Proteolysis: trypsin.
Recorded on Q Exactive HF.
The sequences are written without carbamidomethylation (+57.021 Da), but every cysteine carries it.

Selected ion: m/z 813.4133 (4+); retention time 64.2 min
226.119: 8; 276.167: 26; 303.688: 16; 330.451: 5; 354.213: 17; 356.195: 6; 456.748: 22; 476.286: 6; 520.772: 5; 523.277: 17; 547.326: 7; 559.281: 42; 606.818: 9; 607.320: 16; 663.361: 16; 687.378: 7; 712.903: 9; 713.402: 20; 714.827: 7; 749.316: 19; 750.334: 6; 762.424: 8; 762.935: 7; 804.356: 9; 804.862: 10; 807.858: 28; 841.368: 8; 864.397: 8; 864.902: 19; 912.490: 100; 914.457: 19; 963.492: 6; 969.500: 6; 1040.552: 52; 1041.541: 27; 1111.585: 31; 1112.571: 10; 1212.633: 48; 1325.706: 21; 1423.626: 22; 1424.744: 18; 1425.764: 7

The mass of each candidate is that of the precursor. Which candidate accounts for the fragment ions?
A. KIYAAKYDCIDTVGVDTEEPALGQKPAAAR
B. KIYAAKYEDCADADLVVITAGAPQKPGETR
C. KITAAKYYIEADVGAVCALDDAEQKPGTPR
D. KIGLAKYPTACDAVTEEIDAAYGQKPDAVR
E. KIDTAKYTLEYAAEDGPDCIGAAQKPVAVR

Which one? B, KIYAAKYEDCADADLVVITAGAPQKPGETR. Totals of matched b and y ions: 3 for A, 20 for B, 4 for C, 1 for D and 1 for E.

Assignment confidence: near certain, 99%
Fragment ions: 276.167 y2+; 559.281 y5+; 687.378 y6+; 912.490 y8+; 456.748 y8++; 1040.552 y10+; 520.772 y10++; 1111.585 y11+; 1212.633 y12+; 606.818 y12++; 1325.706 y13+; 663.361 y13++; 712.903 y14++; 762.424 y15++; 476.286 b4+; 547.326 b5+; 714.827 b12++; 750.334 b13++; 807.858 b14++; 864.397 b15++; 226.119 int PQ; 354.213 int PQK